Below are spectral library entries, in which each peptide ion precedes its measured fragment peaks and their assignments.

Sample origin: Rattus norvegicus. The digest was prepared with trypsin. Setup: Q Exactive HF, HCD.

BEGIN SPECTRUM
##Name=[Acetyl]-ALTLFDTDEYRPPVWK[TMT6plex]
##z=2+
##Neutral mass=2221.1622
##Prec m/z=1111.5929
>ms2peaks
- peak 107.967 19
- peak 123.507 12
- peak 123.563 16
- peak 123.618 9
- peak 196.125 6
- peak 215.140 8 internal LT
- peak 216.764 74
- peak 216.791 24
- peak 227.139 38 b2
- peak 230.171 36 cleaved tag
- peak 242.226 6
- peak 282.180 8
- peak 304.287 14
- peak 310.177 59 b3-H2O
- peak 328.187 51 b3
- peak 376.276 39 y1
- peak 408.677 10
- peak 423.261 43 b4-H2O
- peak 441.273 16 b4
- peak 473.331 12
- peak 553.638 9
- peak 562.356 25 y2
- peak 587.850 28
- peak 643.248 8
- peak 652.369 45 y8++
- peak 760.409 77 y10++
- peak 855.533 100 y5
- peak 856.525 38
- peak 871.445 8
- peak 891.963 11
- peak 948.500 16
- peak 965.486 8
- peak 996.481 8
- peak 998.534 15 y14++
- peak 999.017 11
- peak 1102.587 12 p-H2O++
- peak 1103.090 27 p-NH3++
- peak 1103.576 13
- peak 1174.694 15 y7
- peak 1367.646 20 b11
- peak 1368.642 27 b11 isotope
- peak 1519.829 14 y10
- peak 1634.833 24 y11
- peak 1660.847 9 b14
- peak 1781.895 23 y12
- peak 2064.090 11
- peak 2065.026 19
- peak 2066.034 29
- peak 2067.075 20
- peak 2068.036 17
END SPECTRUM
Reliability: 99%

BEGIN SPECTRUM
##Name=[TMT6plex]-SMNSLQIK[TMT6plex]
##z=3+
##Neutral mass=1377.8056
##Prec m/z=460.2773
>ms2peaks
- peak 101.072 14 Imm-Q
- peak 102.056 5
- peak 104.054 3 Imm-M
- peak 110.072 11
- peak 116.071 2
- peak 120.081 12
- peak 136.076 15
- peak 156.077 2
- peak 158.092 2
- peak 159.092 4
- peak 173.129 3 internal SL-CO
- peak 173.149 2
- peak 175.119 10
- peak 176.160 2
- peak 184.073 2
- peak 196.144 2
- peak 197.129 10
- peak 201.124 2 internal SL
- peak 210.628 3
- peak 214.155 2 internal LQ-CO
- peak 217.108 8
- peak 217.135 3
- peak 230.171 31 cleaved tag
- peak 242.150 2 internal LQ
- peak 248.182 5
- peak 272.175 2
- peak 273.213 3
- peak 299.193 2
- peak 300.208 8
- peak 304.291 2
- peak 311.165 2
- peak 313.209 2
- peak 316.159 10
- peak 317.202 5 b1
- peak 322.188 3
- peak 324.672 2
- peak 325.165 3
- peak 329.239 2
- peak 333.178 2
- peak 343.257 2
- peak 358.701 2
- peak 359.208 4
- peak 360.248 2
- peak 375.275 4
- peak 376.276 100 y1
- peak 386.262 2
- peak 397.141 4
- peak 409.219 3
- peak 410.748 15
- peak 412.277 3
- peak 420.250 2 a2
- peak 432.264 6
- peak 433.301 4
- peak 437.215 2
- peak 447.314 5
- peak 448.244 13 b2
- peak 448.309 2
- peak 457.298 2
- peak 458.283 2
- peak 463.307 3
- peak 465.268 2
- peak 473.285 5
- peak 475.342 2
- peak 487.309 3
- peak 488.358 2
- peak 489.361 60 y2
- peak 501.738 2
- peak 505.322 5
- peak 520.329 2
- peak 522.306 5
- peak 534.290 3 a3
- peak 544.331 10
- peak 561.273 2
- peak 561.357 3
- peak 562.281 30 b3
- peak 564.357 3
- peak 574.291 3
- peak 591.323 2
- peak 599.411 6 y3-H2O
- peak 600.394 23 y3-NH3
- peak 604.353 3
- peak 607.358 4
- peak 616.410 2
- peak 617.420 40 y3
- peak 621.324 16 a4
- peak 631.307 23 b4-H2O
- peak 634.362 2
- peak 648.314 3
- peak 649.319 69 b4
- peak 657.410 3
- peak 659.365 4
- peak 679.398 3
- peak 688.329 2
- peak 703.421 2
- peak 707.387 2
- peak 724.418 3
- peak 734.411 6 a5
- peak 744.398 2 b5-H2O
- peak 762.402 12 b5
- peak 890.467 7 b6
END SPECTRUM
Reliability: 99%

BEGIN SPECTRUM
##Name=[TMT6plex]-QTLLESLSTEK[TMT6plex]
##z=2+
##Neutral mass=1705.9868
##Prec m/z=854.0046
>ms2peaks
- peak 110.072 11
- peak 112.036 4
- peak 120.081 6
- peak 122.438 4
- peak 136.077 8
- peak 148.967 4
- peak 167.139 5
- peak 173.148 5
- peak 175.119 8
- peak 175.157 6
- peak 176.161 7
- peak 183.149 5
- peak 188.158 4
- peak 197.128 5
- peak 198.042 5
- peak 230.171 100 cleaved tag
- peak 230.197 6
- peak 239.590 4
- peak 248.181 10
- peak 301.115 8
- peak 304.309 15
- peak 330.235 11 a1
- peak 345.197 26
- peak 358.229 36 b1
- peak 372.151 5
- peak 376.276 60 y1
- peak 416.272 5
- peak 433.300 9
- peak 444.269 18
- peak 459.277 25 b2
- peak 463.310 33
- peak 505.321 13 y2
- peak 511.060 5
- peak 543.325 5
- peak 544.368 12 a3
- peak 560.390 6
- peak 569.981 5
- peak 572.347 36
- peak 573.333 15
- peak 606.365 14 y3
- peak 647.428 26
- peak 657.450 5 a4
- peak 670.262 5
- peak 677.385 6
- peak 685.446 27 b4
- peak 693.160 6
- peak 693.401 19 y4
- peak 703.369 17
- peak 705.361 6
- peak 762.466 8
- peak 763.459 10
- peak 776.422 5
- peak 790.473 8
- peak 806.490 11 y5
- peak 814.491 23 b5
- peak 816.459 13
- peak 821.453 9
- peak 821.943 63
- peak 822.957 16
- peak 831.989 9
- peak 832.489 11
- peak 832.920 7
- peak 844.992 21 p-H2O++
- peak 845.489 39 p-NH3++
- peak 846.456 9
- peak 890.522 9
- peak 891.520 13
- peak 893.519 27 y6
- peak 901.521 14 b6
- peak 904.501 9
- peak 945.506 7
- peak 996.599 8 b7-H2O
- peak 1004.601 10
- peak 1014.599 7 b7
- peak 1022.556 20 y7
- peak 1059.532 14
- peak 1060.539 29
- peak 1090.578 7
- peak 1091.580 12
- peak 1130.577 7
- peak 1131.567 11
- peak 1134.635 7
- peak 1135.641 34 y8
- peak 1244.652 17
- peak 1248.732 7 y9
- peak 1263.703 12
- peak 1331.718 15 b10
- peak 1332.741 6 y10-NH3
- peak 1349.751 20
- peak 1350.776 18
- peak 1362.770 8
- peak 1477.825 10
- peak 1532.835 8
- peak 1534.826 8
- peak 1548.864 22
- peak 1549.857 51
END SPECTRUM
Reliability: 99%

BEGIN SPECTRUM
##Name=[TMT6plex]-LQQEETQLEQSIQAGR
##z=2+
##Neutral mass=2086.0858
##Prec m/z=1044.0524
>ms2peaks
- peak 116.002 55
- peak 116.012 13
- peak 116.058 35
- peak 116.068 9
- peak 138.055 16
- peak 168.066 8
- peak 175.120 21 y1
- peak 175.156 7
- peak 204.087 12
- peak 216.640 14
- peak 216.661 25
- peak 216.682 17
- peak 230.171 100 cleaved tag
- peak 232.141 10 y2
- peak 248.182 10
- peak 301.152 9
- peak 303.179 13 y3
- peak 304.286 9
- peak 315.261 32 a1
- peak 343.255 64 b1
- peak 376.277 8
- peak 404.224 11
- peak 431.239 13 y4
- peak 446.208 8
- peak 471.313 35 b2
- peak 504.746 14
- peak 529.318 58
- peak 532.284 17
- peak 548.263 16
- peak 599.372 18 b3
- peak 600.332 9
- peak 615.401 9
- peak 631.359 17 y6
- peak 634.890 11
- peak 635.386 12
- peak 679.354 8
- peak 704.332 13
- peak 728.410 23 b4
- peak 741.415 18 y7-H2O
- peak 741.928 10
- peak 742.403 17
- peak 759.413 34 y7
- peak 760.433 9
- peak 765.358 14
- peak 798.427 9
- peak 799.444 9
- peak 807.421 9
- peak 829.467 9 a5
- peak 857.461 28 b5
- peak 888.452 19 y8
- peak 909.411 31
- peak 919.481 7
- peak 935.472 11
- peak 958.501 18 b6
- peak 1001.532 19 y9
- peak 1008.490 25
- peak 1011.534 19
- peak 1012.023 11
- peak 1013.568 8
- peak 1014.561 16
- peak 1022.030 13
- peak 1026.523 9
- peak 1035.048 48 p-H2O++
- peak 1035.540 91 p-NH3++
- peak 1064.520 15
- peak 1072.518 9
- peak 1086.562 22 b7
- peak 1095.500 9
- peak 1129.589 10 y10
- peak 1199.648 20 b8
- peak 1214.322 8
- peak 1214.630 19
- peak 1214.935 8
- peak 1230.646 24 y11
- peak 1250.607 8
- peak 1251.555 19
- peak 1269.580 9
- peak 1287.140 8
- peak 1300.667 15
- peak 1301.641 19
- peak 1302.665 15
- peak 1328.695 23 b9
- peak 1338.684 8
- peak 1359.699 20 y12
- peak 1360.683 8
- peak 1382.673 8
- peak 1456.745 11 b10
- peak 1462.694 55
- peak 1488.728 13 y13
- peak 1543.785 11 b11
- peak 1616.787 14 y14
- peak 1656.876 7 b12
- peak 1669.753 8
- peak 1727.835 8 y15-NH3
- peak 1744.852 23 y15
- peak 1749.788 8
- peak 1857.947 13
- peak 1929.008 9
- peak 1929.990 31
- peak 1932.971 16
END SPECTRUM
Reliability: 99%

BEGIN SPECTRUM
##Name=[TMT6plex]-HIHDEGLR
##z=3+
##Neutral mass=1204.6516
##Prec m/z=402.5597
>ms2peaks
- peak 102.056 3 Imm-E
- peak 110.063 3
- peak 110.072 100 Imm-H
- peak 110.080 3
- peak 112.088 4 Imm-R-NH3
- peak 116.071 2
- peak 138.068 2
- peak 142.077 2
- peak 143.119 3
- peak 158.093 6 y1-NH3
- peak 166.061 3
- peak 173.150 3
- peak 175.119 22 y1
- peak 175.157 3
- peak 184.120 3 b1++
- peak 200.128 2
- peak 201.770 2
- peak 205.915 3
- peak 217.923 18
- peak 217.949 4
- peak 226.662 2
- peak 227.652 2
- peak 230.170 16 cleaved tag
- peak 248.181 11
- peak 253.093 7 internal HD
- peak 295.193 17
- peak 302.099 3 internal DEG
- peak 303.226 3
- peak 304.299 4
- peak 309.190 2 b3++
- peak 315.263 2
- peak 316.370 2
- peak 339.235 9 a1
- peak 343.254 7
- peak 345.225 14 y3
- peak 363.680 14 y6++
- peak 366.705 7 b4++
- peak 367.230 49 b1
- peak 376.273 4
- peak 409.924 2
- peak 417.238 3
- peak 443.292 2
- peak 452.319 7 a2
- peak 456.257 5 y4-H2O
- peak 474.267 23 y4
- peak 480.242 3
- peak 480.314 37 b2
- peak 491.306 3
- peak 589.294 39 y5
- peak 633.334 4
- peak 726.353 7 y6
- peak 839.434 2 y7
END SPECTRUM
Reliability: 99%

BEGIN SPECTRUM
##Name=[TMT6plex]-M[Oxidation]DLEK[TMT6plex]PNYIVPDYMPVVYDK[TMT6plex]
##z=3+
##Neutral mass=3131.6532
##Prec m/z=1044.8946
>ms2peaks
- peak 116.170 5
- peak 116.227 17
- peak 116.238 5
- peak 197.129 4
- peak 213.086 4
- peak 218.726 5
- peak 230.170 25 cleaved tag
- peak 296.196 3 internal PVV
- peak 374.224 4
- peak 376.152 13 internal PDY
- peak 376.276 44 y1
- peak 428.236 7 b2-CH4SO
- peak 472.327 6
- peak 473.329 73
- peak 475.284 7 y6++
- peak 479.192 3
- peak 491.304 11 y2
- peak 492.233 7 b2
- peak 507.193 7 internal PDYM
- peak 514.314 5
- peak 532.273 4
- peak 546.314 10 b5++
- peak 619.861 5
- peak 633.324 8
- peak 651.862 6 b7++
- peak 654.367 24 y3
- peak 687.394 6
- peak 698.425 9
- peak 699.425 100
- peak 701.393 15
- peak 718.409 3
- peak 719.397 6
- peak 728.376 7 y10++
- peak 733.391 25 b8++
- peak 734.382 6
- peak 743.938 8
- peak 746.408 20
- peak 753.437 16 y4
- peak 757.442 5
- peak 757.935 43
- peak 775.938 8
- peak 789.437 7
- peak 789.935 53 b9++
- peak 793.474 4
- peak 798.492 10
- peak 802.381 4
- peak 806.979 6
- peak 807.470 71
- peak 817.480 4
- peak 825.475 4
- peak 838.976 7
- peak 839.469 94 b10++
- peak 845.476 32
- peak 852.503 4 y5
- peak 902.496 7
- peak 911.577 12
- peak 913.510 11
- peak 945.511 14 b12++
- peak 949.557 67 y6
- peak 995.046 6
- peak 1013.565 3
- peak 1017.555 4
- peak 1018.230 3
- peak 1023.234 4
- peak 1023.562 51 p-CH4SO+++
- peak 1026.610 7
- peak 1027.037 8 b13++
- peak 1036.070 4
- peak 1037.075 16
- peak 1039.239 4
- peak 1039.555 6
- peak 1060.564 8
- peak 1065.559 9
- peak 1080.608 8 y7
- peak 1091.630 5 b5
- peak 1092.572 10 b14++
- peak 1180.587 25
- peak 1189.670 3
- peak 1200.668 3
- peak 1243.656 12 y8
- peak 1246.685 18
- peak 1292.685 3
- peak 1293.667 21
- peak 1321.725 4
- peak 1345.763 6
- peak 1358.685 3 y9
- peak 1364.741 3
- peak 1391.730 5
- peak 1392.739 59
- peak 1455.741 64 y10
- peak 1457.270 6
- peak 1458.778 7
- peak 1488.772 5
- peak 1554.811 9 y11
- peak 1578.855 4 b9
- peak 1613.939 6 b10-CH4SO
- peak 1618.837 19
- peak 1677.933 6 b10
- peak 1933.062 4
- peak 1934.028 5
END SPECTRUM
Reliability: 99%